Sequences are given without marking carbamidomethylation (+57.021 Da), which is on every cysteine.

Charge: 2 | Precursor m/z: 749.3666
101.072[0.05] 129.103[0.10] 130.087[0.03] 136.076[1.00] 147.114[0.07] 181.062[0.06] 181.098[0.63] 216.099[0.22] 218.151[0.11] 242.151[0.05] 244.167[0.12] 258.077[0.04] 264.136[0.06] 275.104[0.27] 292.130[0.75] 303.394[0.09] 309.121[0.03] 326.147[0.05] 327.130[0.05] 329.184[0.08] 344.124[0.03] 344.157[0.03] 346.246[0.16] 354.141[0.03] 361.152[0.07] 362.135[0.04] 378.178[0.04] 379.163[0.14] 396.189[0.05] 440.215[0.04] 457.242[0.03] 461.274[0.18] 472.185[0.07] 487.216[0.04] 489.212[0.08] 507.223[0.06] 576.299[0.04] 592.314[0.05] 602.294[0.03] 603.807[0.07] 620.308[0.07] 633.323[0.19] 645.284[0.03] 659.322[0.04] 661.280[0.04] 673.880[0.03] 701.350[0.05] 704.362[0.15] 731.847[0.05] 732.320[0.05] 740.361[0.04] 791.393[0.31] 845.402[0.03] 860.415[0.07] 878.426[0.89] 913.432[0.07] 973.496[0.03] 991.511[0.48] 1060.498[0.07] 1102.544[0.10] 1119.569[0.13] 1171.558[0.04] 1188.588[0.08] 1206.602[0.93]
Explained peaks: 147.114 -> y(1) +K; 218.151 -> y(2) +A; 346.246 -> y(3) +K; 461.274 -> y(4) +D; 576.299 -> y(5) +D; 633.323 -> y(6) +G; 704.362 -> y(7) +A; 791.393 -> y(8) +S; 878.426 -> y(9) +S; 991.511 -> y(10) +L; 1119.569 -> y(11) +Q; 1206.602 -> y(12) +S; 603.807 -> y(12)++; 292.130 -> b(2) +YQ; 379.163 -> b(3) +S; 507.223 -> b(4) +Q; 620.308 -> b(5) +L; 129.103 -> y(1)-H2O; 130.087 -> y(1)-NH3; 860.415 -> y(9)-H2O; 973.496 -> y(10)-H2O; 1102.544 -> y(11)-NH3; 1188.588 -> y(12)-H2O; 659.322 -> y(13)-NH3++; 275.104 -> b(2)-NH3; 361.152 -> b(3)-H2O; 362.135 -> b(3)-NH3; 489.212 -> b(4)-H2O; 602.294 -> b(5)-H2O; 264.136 -> a(2); 592.314 -> a(5); 740.361 -> parent-H2O++; 216.099 -> internal QS; 242.151 -> internal QL; 326.147 -> internal QSQ-H2O; 329.184 -> internal SQL; 344.157 -> internal QSQ; 457.242 -> internal QSQL; 101.072 -> imm. Q; 136.076 -> imm. Y
Sequences that fit:
  YQSQLSSAGDDKAK: 99%
Mods: none
Chemical formula: C62H100N18O25
Error: +5.3 ppm
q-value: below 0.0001
Protein: ATP synthase F(1) complex subunit delta, mitochondrial (ATPsyndelta, Q9W2X6)
Location: 126-139
Order not fixed by the main ion series: Y1-Q2

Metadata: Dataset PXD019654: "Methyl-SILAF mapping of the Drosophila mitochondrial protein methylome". The sample comes from Drosophila melanogaster. Digestion: trypsin. Fragmentation used: HCD.